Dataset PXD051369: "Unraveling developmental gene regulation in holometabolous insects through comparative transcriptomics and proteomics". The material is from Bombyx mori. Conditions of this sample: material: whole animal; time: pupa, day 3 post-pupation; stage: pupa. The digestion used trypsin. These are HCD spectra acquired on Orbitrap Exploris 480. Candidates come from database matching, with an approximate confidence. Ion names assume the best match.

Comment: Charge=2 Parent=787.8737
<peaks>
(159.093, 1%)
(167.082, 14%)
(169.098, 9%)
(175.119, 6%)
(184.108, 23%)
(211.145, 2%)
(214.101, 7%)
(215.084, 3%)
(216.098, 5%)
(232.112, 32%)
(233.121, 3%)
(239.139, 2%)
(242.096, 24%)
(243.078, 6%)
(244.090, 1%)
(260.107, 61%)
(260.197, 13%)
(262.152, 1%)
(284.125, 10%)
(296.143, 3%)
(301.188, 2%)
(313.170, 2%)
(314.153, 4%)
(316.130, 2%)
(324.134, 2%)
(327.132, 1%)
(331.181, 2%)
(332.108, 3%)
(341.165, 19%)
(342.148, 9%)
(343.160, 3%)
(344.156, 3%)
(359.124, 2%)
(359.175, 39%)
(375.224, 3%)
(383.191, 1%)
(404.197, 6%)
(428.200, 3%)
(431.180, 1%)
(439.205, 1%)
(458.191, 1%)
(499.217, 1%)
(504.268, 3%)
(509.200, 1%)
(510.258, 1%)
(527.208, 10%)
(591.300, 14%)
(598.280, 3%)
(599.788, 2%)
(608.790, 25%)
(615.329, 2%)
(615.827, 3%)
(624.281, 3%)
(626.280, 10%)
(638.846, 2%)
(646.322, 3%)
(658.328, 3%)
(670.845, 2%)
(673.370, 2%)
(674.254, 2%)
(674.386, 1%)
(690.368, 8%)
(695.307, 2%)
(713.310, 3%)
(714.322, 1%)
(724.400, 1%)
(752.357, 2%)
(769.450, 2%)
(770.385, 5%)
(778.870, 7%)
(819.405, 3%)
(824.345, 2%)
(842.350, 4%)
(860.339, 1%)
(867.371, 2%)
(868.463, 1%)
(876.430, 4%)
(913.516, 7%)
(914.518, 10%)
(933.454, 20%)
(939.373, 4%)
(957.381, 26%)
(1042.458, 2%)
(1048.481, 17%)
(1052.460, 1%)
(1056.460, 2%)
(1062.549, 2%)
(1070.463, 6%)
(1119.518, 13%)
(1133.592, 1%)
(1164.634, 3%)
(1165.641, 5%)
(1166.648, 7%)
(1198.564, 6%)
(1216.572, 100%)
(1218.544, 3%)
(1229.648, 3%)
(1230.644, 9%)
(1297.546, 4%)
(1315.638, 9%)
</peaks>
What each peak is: 260.197 [y2 +IK], 375.224 [y3 +D], 504.268 [y4 +E], 591.300 [y5 +S], 690.368 [y6 +V], 819.405 [y7 +E], 876.430 [y8 +G], 933.454 [y9 +G], 1048.481 [y10 +D], 1119.518 [y11 +A], 1216.572 [y12 +P], 608.790 [y12++], 1315.638 [y13 +V], 658.328 [y13++], 260.107 [b2 +QM], 359.175 [b3 +V], 1198.564 [y12-H2O], 599.788 [y12-H2O++], 242.096 [b2-H2O], 243.078 [b2-NH3], 341.165 [b3-H2O], 342.148 [b3-NH3], 439.205 [b4-NH3], 624.281 [b6-H2O], 867.371 [b9-H2O], 1297.546 [b13-H2O], 232.112 [a2], 331.181 [a3], 778.870 [p-H2O++], 169.098 [PA internal], 284.125 [PAD internal], 332.108 [SED internal], 343.160 [GGEV internal], 383.191 [VPAD internal], 431.180 [VSED internal], 527.208 [PADGGE internal]
Peptide: QMVPADGGEVSEDIK, confident, 99%
PTMs: none | Molecular formula: C65H107N17O26S | Theoretical neutral mass: 1573.7294 Da | Intensity explained: 66% | Cleavages seen: 12 of 14 | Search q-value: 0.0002 | Neutral mass: 1573.733 Da | Order not fixed by the main ion series: Q1-M2, I14-K15